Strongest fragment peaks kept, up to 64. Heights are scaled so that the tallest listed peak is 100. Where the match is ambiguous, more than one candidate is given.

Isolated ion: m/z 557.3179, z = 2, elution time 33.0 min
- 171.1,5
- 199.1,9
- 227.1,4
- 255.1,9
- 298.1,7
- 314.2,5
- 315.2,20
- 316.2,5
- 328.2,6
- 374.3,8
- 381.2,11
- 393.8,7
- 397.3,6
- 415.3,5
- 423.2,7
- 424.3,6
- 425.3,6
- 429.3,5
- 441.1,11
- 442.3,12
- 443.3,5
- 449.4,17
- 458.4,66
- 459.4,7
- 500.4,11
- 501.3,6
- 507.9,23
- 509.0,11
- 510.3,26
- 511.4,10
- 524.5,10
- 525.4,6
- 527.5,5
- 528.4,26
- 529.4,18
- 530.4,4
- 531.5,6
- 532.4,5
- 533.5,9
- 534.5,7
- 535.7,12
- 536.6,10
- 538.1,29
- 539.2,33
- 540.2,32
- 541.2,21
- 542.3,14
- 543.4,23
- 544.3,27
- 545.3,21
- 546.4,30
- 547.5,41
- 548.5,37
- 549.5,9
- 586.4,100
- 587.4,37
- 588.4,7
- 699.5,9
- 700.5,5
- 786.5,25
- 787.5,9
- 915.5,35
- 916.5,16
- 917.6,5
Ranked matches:
  VVESLPDAKR	firm, 99%
Modified residues: none; Precursor error: +2.0 ppm; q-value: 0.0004; Neutral mass: 1112.621 Da
Peak labels:
y3	374.3
y5	586.4
y6	699.5
y7	786.5
y7^2+	393.8
y8	915.5
y8^2+	458.4
y9^2+	507.9
b2	199.1
b3	328.2
b4	415.3
b5	528.4
b4-H2O	397.3
b5-H2O	510.3
a2	171.1
b5-H2O isotope	511.4
y5 isotope	587.4
y6 isotope	700.5
y7 isotope	787.5
y8 isotope	916.5

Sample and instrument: Species listed for the study: Streptococcus agalactiae FSL S3-026 and Streptococcus dysgalactiae subsp. equisimilis SK1249. The study examines how the multidomain architecture of the Streptococcus dysgalactiae phage endolysin PlySK1249 (amidase, LysM binding and CHAP endopeptidase domains) contributes to lysis and how host cell wall proteases cleave it. LC-MS/MS was used for three purposes: peptidoglycan digests from the full enzyme and truncated constructs, gel bands of proteolysed endolysin, and size-exclusion fractions of a cell wall protein extract, to identify the proteases. enzyme=trypsin. The fragment scans are low resolution (about ±0.5 m/z).